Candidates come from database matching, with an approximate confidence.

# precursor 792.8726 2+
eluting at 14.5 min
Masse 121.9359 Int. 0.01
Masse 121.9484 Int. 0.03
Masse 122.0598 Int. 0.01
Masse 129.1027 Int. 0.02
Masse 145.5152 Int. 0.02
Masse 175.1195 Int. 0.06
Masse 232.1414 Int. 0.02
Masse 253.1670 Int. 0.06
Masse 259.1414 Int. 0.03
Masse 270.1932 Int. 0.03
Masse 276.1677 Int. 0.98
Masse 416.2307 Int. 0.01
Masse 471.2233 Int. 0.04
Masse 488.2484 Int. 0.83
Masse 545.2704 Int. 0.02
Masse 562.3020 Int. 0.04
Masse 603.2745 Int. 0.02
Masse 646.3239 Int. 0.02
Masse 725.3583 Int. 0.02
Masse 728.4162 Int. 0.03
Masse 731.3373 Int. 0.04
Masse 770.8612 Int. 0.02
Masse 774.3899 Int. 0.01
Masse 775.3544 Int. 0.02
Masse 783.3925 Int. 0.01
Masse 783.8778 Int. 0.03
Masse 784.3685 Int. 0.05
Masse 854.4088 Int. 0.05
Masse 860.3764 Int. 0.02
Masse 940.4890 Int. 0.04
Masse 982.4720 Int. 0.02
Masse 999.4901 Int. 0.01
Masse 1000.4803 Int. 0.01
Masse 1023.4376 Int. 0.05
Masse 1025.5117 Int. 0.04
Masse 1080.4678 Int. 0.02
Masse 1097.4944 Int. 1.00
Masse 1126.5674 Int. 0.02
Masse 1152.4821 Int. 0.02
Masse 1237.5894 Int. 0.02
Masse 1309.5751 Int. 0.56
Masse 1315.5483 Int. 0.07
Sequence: IRYEYEQDPDTR (confidence 0.99)
PTMs: none; Precursor error: +5.7 ppm; Share of listed intensity explained: 90%; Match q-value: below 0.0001; Species: Nitratidesulfovibrio vulgaris; Order not fixed by the main ion series: I1-R2, P9-D10
Assigned peaks: 175.1195 -> y(1), 253.1670 -> b(2)-NH3, 259.1414 -> y(2)-NH3, 270.1932 -> b(2), 276.1677 -> y(2), 416.2307 -> b(3)-NH3, 471.2233 -> y(4)-NH3, 488.2484 -> y(4), 545.2704 -> b(4)-NH3, 562.3020 -> b(4), 603.2745 -> y(5), 725.3583 -> b(5), 731.3373 -> y(6), 854.4088 -> b(6), 860.3764 -> y(7), 982.4720 -> b(7), 1023.4376 -> y(8), 1080.4678 -> b(8)-NH3, 1097.4944 -> b(8), 1152.4821 -> y(9), 1309.5751 -> b(10), 1315.5483 -> y(10)

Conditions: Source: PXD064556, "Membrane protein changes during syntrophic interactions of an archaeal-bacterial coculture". Organisms in this study: Nitratidesulfovibrio vulgaris str. Hildenborough and Methanococcus maripaludis S2. The sample: material: whole cells; medium: CCMA medium, anaerobic, 37 °C; time: stationary phase. Proteins were digested with trypsin. Note that the data were acquired on Orbitrap Exploris 480 with HCD fragmentation.